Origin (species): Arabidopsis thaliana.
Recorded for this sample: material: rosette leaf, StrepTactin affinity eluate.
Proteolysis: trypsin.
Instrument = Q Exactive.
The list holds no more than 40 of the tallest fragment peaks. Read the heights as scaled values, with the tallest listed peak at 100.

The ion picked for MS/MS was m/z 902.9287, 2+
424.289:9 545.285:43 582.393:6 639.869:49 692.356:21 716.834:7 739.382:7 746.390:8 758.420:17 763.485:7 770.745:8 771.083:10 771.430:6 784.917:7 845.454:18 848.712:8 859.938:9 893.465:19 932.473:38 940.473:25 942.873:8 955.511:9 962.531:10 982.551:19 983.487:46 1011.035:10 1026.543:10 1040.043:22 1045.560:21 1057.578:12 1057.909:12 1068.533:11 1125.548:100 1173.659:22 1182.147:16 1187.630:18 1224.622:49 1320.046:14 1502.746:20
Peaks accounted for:
545.285 y4
692.356 y5 +F
940.473 y7 +TF
1068.533 y8 +Q
1125.548 y9 +G
1224.622 y10 +V
Ranked matches:
1. AMTGGYVGQTFFPRC[Carbamidomethyl]I - 0.90
Modifications: carbamidomethylation on C15; Chemical formula: C81H121N21O22S2; Monoisotopic mass: 1803.8436 Da; Cleavages seen: 6 of 15; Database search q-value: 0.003; Order not fixed by the main ion series: A1-Y6, T10-F11, P13-I16